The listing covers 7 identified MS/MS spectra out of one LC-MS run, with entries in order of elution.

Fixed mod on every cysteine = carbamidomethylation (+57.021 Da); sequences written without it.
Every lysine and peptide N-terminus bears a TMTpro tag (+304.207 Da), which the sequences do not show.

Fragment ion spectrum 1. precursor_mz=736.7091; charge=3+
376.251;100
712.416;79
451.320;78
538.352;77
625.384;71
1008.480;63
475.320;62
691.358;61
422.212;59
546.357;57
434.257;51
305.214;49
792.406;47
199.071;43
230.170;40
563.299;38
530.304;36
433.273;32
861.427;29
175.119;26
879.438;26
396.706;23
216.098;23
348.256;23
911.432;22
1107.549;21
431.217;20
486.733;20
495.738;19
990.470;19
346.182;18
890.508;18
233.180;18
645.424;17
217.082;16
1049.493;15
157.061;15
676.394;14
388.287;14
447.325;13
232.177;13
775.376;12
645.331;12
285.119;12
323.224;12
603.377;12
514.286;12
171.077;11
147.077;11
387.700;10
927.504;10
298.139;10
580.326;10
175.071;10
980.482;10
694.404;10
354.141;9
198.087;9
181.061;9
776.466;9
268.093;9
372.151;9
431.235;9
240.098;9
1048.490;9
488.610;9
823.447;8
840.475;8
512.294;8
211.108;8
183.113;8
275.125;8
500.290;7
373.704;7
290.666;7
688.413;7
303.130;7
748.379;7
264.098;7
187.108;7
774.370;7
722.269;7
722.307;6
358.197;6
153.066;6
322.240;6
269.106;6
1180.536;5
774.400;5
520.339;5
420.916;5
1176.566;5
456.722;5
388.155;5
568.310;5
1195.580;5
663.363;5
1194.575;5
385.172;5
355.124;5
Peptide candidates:
1) EEQTSEVSSSQSSSK 99%
Measured neutral mass: 2207.105 Da
Residues whose order the peaks leave open: none
Interpreted peaks: y1 at 451.320, y2 at 538.352, y3 at 625.384, y4 at 712.416, y5 at 840.475, y6 at 927.504, b1 at 434.257, b2 at 563.299, b3 at 691.358, b4 at 792.406, b5 at 879.438, b6 at 1008.480, b7 at 1107.549, b8 at 1194.575, y2-H2O at 520.339, y4-H2O at 694.404, y5-NH3 at 823.447, b4-H2O at 774.400, b4-NH3 at 775.376, b5-H2O at 861.427, b6-H2O at 990.470, b8-H2O at 1176.566, a3 at 663.363, a6 at 980.482, int SSQ-H2O at 285.119, int SSQ at 303.130, tag ion at 305.214, b8 iso1 at 1195.580

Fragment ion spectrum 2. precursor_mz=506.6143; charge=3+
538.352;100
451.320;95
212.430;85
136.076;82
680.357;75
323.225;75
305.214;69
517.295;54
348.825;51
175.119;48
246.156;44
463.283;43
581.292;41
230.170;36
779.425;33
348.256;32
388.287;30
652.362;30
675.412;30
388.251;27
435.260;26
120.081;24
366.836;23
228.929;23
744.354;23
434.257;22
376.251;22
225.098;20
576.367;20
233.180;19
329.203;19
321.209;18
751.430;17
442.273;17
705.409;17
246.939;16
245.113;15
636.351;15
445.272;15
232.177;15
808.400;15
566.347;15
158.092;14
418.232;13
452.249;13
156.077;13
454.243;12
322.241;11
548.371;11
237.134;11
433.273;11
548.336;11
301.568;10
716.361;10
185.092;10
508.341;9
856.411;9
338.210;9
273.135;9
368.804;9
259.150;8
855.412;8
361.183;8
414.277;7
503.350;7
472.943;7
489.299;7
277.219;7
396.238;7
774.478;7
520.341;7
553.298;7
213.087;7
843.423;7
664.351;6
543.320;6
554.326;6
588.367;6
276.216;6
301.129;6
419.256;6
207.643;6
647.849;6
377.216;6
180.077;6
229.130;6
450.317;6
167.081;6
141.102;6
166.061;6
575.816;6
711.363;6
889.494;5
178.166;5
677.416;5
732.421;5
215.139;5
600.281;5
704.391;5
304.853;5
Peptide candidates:
1) M(+15.99)EYVHSK 98%
Measured neutral mass: 1516.821 Da
Residues whose order the peaks leave open: none
Interpreted peaks: y1 at 451.320, y2 at 538.352, y3 at 675.412, y3++ at 338.210, y4 at 774.478, b1 at 452.249, b2 at 581.292, b3 at 744.354, b4 at 843.423, y2-H2O at 520.341, y3-H2O++ at 329.203, b2-CH4SO at 517.295, b3-CH4SO at 680.357, b4-CH4SO at 779.425, a2 at 553.298, a3 at 716.361, immonium Y at 136.076, tag ion at 305.214

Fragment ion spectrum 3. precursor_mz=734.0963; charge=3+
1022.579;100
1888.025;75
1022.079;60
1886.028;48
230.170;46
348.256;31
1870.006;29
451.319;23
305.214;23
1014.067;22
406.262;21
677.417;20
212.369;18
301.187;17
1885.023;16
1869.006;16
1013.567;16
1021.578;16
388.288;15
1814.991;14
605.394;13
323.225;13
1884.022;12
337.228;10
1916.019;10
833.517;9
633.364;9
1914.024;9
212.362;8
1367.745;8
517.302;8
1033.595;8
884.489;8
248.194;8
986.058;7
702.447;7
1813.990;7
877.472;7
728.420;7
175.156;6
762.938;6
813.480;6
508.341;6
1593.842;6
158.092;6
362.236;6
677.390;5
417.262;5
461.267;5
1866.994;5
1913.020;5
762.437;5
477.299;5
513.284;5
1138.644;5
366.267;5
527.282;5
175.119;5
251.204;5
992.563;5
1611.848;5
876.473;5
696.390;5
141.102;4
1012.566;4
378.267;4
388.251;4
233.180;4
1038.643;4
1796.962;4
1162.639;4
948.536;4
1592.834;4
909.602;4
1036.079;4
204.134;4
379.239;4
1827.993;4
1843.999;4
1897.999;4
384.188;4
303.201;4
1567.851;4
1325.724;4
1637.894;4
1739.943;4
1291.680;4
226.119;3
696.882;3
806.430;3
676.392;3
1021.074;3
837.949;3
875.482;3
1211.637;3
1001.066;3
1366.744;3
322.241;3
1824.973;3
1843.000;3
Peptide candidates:
1) TAKEEAERPEK 90%
Measured neutral mass: 2199.267 Da
Residues whose order the peaks leave open: A6-E7, P9-E10
Interpreted peaks: y1 at 451.319, y3 at 677.417, y4 at 833.517, y4++ at 417.262, y6 at 1033.595, y6++ at 517.302, y7 at 1162.639, y8 at 1291.680, b1 at 406.262, b2 at 477.299, b3 at 909.602, b4 at 1038.643, b8++ at 762.437, b10++ at 875.482, a1 at 378.267, precursor-NH3+++ at 728.420, tag ion at 305.214, b8++ iso1 at 762.938

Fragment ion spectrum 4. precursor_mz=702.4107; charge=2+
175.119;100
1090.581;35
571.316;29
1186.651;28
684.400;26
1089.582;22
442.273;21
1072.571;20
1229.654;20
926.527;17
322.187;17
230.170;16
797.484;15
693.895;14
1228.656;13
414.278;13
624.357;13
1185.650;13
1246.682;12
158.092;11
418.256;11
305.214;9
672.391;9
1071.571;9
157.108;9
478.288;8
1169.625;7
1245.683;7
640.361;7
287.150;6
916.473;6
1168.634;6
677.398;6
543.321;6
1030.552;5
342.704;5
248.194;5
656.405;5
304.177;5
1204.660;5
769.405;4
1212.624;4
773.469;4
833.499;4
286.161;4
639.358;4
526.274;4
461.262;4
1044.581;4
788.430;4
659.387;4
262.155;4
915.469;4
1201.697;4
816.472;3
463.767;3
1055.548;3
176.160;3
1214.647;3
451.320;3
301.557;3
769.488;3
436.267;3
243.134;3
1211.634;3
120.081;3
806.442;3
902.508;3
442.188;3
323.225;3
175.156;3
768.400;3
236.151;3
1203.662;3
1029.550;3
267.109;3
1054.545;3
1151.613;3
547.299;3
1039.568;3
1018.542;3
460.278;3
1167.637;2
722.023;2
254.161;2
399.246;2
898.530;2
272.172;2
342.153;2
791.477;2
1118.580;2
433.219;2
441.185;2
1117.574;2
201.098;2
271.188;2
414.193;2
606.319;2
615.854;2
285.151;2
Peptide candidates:
1) HELIEFRR 90%
Measured neutral mass: 1402.807 Da
Residues whose order the peaks leave open: F6-R7
Interpreted peaks: y1 at 175.119, y3 at 478.288, y6 at 833.499, b1 at 442.273, b2 at 571.316, b3 at 684.400, b4 at 797.484, b4++ at 399.246, b5 at 926.527, b5++ at 463.767, y1-H2O at 157.108, y1-NH3 at 158.092, y3-H2O at 460.278, y3-NH3 at 461.262, y6-NH3 at 816.472, a1 at 414.278, a2 at 543.321, a3 at 656.405, a4 at 769.488, a5 at 898.530, precursor-NH3++ at 693.895, int EFR at 433.219, immonium F at 120.081, tag ion at 305.214

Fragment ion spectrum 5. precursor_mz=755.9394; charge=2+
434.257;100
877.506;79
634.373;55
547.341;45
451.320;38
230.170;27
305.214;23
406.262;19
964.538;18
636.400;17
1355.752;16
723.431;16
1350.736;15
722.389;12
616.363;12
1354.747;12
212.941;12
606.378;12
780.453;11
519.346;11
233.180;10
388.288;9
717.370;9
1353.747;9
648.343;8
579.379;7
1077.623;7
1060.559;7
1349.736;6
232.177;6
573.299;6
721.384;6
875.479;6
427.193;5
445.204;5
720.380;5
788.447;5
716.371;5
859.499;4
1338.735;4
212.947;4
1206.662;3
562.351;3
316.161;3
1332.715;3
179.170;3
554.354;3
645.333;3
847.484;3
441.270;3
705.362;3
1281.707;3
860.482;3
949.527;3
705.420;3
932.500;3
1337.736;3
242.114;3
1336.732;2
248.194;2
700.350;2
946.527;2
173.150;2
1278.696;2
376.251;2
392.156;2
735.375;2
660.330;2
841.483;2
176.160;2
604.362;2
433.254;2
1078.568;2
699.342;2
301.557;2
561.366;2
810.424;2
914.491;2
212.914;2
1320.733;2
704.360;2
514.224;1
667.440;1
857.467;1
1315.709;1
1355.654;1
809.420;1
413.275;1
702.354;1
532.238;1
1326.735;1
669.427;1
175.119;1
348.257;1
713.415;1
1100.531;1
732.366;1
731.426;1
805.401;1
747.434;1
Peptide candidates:
1) ELSPGSGQK 99%
Measured neutral mass: 1509.864 Da
Residues whose order the peaks leave open: none
Interpreted peaks: y1 at 451.320, y2 at 579.379, y3 at 636.400, y4 at 723.431, y5 at 780.453, y6 at 877.506, y7 at 964.538, y8 at 1077.623, b1 at 434.257, b2 at 547.341, b3 at 634.373, b4 at 731.426, b5 at 788.447, b6 at 875.479, b7 at 932.500, b8 at 1060.559, y2-H2O at 561.366, y2-NH3 at 562.351, y4-H2O at 705.420, y6-H2O at 859.499, y6-NH3 at 860.482, y7-H2O at 946.527, b3-H2O at 616.363, b4-H2O at 713.415, b6-H2O at 857.467, b7-H2O at 914.491, a1 at 406.262, a2 at 519.346, a3 at 606.378, a6 at 847.484, int SPG at 242.114, int PGSGQ at 427.193, tag ion at 305.214

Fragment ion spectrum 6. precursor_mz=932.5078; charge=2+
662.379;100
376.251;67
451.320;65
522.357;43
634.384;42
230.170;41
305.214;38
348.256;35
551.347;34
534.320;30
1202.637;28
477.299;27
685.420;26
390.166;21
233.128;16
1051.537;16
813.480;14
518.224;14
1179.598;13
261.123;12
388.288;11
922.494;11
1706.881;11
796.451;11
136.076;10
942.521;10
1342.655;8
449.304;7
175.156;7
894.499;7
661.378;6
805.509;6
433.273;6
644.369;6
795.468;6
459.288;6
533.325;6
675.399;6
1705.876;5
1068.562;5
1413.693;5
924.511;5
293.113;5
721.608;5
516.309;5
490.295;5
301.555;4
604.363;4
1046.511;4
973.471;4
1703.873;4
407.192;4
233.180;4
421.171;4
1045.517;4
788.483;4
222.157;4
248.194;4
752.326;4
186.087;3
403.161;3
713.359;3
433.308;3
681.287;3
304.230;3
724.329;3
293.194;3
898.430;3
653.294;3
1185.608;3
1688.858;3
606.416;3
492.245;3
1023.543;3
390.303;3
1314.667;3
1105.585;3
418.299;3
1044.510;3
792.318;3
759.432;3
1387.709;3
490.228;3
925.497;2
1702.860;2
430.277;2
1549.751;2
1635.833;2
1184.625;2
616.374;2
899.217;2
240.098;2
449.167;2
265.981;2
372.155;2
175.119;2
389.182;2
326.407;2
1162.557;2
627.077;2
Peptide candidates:
1) ATGQPYEQYAK 99%
Measured neutral mass: 1863.001 Da
Residues whose order the peaks leave open: none
Interpreted peaks: y1 at 451.320, y2 at 522.357, y3 at 685.420, y4 at 813.480, y5 at 942.521, y6 at 1105.585, y7 at 1202.637, y9 at 1387.709, b1 at 376.251, b2 at 477.299, b3 at 534.320, b4 at 662.379, b5 at 759.432, b6 at 922.494, b7 at 1051.537, b8 at 1179.598, b9 at 1342.655, b10 at 1413.693, y1-H2O at 433.308, y4-H2O at 795.468, y4-NH3 at 796.451, y5-H2O at 924.511, y5-NH3 at 925.497, y7-H2O at 1184.625, y7-NH3 at 1185.608, b2-H2O at 459.288, b3-H2O at 516.309, b4-H2O at 644.369, a1 at 348.256, a2 at 449.304, a4 at 634.384, a6 at 894.499, a7 at 1023.543, a9 at 1314.667, int GQ at 186.087, int PY-CO at 233.128, int PY at 261.123, int YE at 293.113, int PYE-H2O at 372.155, int QPY at 389.182, int PYE at 390.166, int YEQ-H2O at 403.161, int YEQ at 421.171, int QPYE at 518.224, int PYEQY at 681.287, int PYEQYA at 752.326, immonium Y at 136.076, tag ion at 305.214

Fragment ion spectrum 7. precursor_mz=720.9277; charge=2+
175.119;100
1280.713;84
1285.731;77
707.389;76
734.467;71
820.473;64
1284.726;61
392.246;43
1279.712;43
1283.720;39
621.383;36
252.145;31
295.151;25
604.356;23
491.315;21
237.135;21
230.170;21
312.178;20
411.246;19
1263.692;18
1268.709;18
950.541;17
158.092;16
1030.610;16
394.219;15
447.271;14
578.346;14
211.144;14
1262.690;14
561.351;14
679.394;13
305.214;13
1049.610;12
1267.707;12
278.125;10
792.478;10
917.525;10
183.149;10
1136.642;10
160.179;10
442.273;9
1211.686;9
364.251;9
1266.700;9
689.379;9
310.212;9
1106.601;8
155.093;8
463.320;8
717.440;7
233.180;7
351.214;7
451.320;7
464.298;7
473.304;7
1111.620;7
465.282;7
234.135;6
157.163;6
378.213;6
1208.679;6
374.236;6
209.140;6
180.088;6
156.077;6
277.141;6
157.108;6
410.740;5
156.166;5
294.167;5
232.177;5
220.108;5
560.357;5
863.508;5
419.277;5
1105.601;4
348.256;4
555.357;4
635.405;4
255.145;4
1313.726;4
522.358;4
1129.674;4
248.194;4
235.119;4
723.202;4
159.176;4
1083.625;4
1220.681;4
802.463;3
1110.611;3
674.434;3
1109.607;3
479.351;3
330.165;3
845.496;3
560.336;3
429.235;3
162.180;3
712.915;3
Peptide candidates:
1) SVSELPIVHR 99%
Measured neutral mass: 1439.841 Da
Residues whose order the peaks leave open: none
Interpreted peaks: y1 at 175.119, y2 at 312.178, y3 at 411.246, y5 at 621.383, y6 at 734.467, y7 at 863.508, y8 at 950.541, y9 at 1049.610, b1 at 392.246, b2 at 491.315, b3 at 578.346, b4 at 707.389, b5 at 820.473, b6 at 917.525, b7 at 1030.610, b8 at 1129.674, y1-H2O at 157.108, y1-NH3 at 158.092, y2-H2O at 294.167, y2-NH3 at 295.151, y3-NH3 at 394.219, y5-NH3 at 604.356, y6-NH3 at 717.440, y7-H2O at 845.496, b2-H2O at 473.304, b3-H2O at 560.336, b4-H2O at 689.379, b5-H2O at 802.463, a1 at 364.251, a2 at 463.320, a4 at 679.394, a5 at 792.478, int LP-CO at 183.149, int VH-CO at 209.140, int LP at 211.144, int VH at 237.135, int PIV at 310.212, int SEL at 330.165, int VSEL at 429.235, int PIVH at 447.271, tag ion at 305.214

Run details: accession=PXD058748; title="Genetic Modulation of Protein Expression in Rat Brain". The sample derives from Rattus norvegicus. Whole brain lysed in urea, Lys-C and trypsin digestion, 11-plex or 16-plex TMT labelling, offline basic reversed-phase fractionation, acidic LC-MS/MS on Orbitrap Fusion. Sample conditions: material: whole brain. Proteins were digested with trypsin. Instrument and fragmentation method: Orbitrap Fusion, HCD.